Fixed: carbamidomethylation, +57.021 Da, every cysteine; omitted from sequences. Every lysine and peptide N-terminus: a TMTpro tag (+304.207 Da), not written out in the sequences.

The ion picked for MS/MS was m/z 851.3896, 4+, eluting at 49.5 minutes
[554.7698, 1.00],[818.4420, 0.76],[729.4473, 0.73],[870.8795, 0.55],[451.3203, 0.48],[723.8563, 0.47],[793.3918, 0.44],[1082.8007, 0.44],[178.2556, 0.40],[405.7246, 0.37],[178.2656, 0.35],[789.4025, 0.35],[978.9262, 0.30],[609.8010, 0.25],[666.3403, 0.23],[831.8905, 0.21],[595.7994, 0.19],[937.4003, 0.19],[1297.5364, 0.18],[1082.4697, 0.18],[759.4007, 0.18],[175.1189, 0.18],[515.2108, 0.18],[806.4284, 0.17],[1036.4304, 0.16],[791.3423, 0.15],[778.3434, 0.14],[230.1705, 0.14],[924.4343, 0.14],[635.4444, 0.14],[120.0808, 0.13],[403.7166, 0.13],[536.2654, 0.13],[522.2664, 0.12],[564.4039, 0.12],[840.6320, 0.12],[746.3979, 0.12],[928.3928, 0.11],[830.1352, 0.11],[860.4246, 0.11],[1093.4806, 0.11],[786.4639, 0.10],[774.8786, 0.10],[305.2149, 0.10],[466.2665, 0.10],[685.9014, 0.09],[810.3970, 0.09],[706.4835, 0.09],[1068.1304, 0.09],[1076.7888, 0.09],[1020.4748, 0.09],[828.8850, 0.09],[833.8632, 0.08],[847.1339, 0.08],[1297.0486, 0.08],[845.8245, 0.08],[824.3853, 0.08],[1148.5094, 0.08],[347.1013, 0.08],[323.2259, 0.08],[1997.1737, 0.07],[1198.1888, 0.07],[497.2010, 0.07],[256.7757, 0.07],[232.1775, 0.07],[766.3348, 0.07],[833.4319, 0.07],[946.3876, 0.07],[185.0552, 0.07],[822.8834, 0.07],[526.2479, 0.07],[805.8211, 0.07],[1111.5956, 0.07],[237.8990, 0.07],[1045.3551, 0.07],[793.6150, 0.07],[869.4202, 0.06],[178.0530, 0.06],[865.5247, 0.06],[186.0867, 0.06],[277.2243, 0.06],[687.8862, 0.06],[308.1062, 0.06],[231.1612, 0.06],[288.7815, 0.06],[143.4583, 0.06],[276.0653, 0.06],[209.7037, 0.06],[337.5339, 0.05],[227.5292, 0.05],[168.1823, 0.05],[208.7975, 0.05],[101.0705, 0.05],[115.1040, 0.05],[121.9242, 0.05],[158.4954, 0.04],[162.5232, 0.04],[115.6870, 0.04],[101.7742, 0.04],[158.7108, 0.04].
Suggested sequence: RFSDTCFLDTDGQATCDACAPGYTGRR (probable)
Calculated mass: 3401.5148 Da; Precursor mass error: +4.3 ppm; Matched intensity: 38%; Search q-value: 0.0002; Protein match: Basement membrane-specific heparan sulfate proteoglycan core protein (Hspg2, Q05793); Location: 824-850; Organism: Mus musculus; Order not fixed by the main ion series: F2-D4, T5-C6, G12-Q13, A14-D17, A18-A20, P21-R26
Peak labels: 101.0705 Imm-Q | 120.0808 Imm-F | 175.1189 y(1) | 231.1612 b(1)++ | 305.2149 cleaved tag | 347.1013 internal CDA | 403.7166 y(7)++ | 405.7246 b(4)++ | 536.2654 b(6)++ | 554.7698 y(10)++ | 609.8010 b(7)++ | 666.3403 b(8)++ | 723.8563 b(9)++ | 778.3434 y(14)++ | 789.4025 y(7)-NH3 | 806.4284 y(7) | 822.8834 b(11)-H2O++ | 831.8905 b(11)++ | 833.8632 y(15)-NH3++ | 847.1339 parent-NH3++++ | 870.8795 y(16)++ | 924.4343 b(13)++ | 928.3928 y(17)++ | 978.9262 y(18)++ | 1020.4748 y(9)-NH3 | 1036.4304 y(19)++ | 1297.0486 y(23)++

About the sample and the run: This sample is of Mus musculus origin. Conditions of this sample: material: heart. Proteins were subjected to digestion with trypsin. MS instrument: Orbitrap Fusion Lumos | fragmentation: HCD.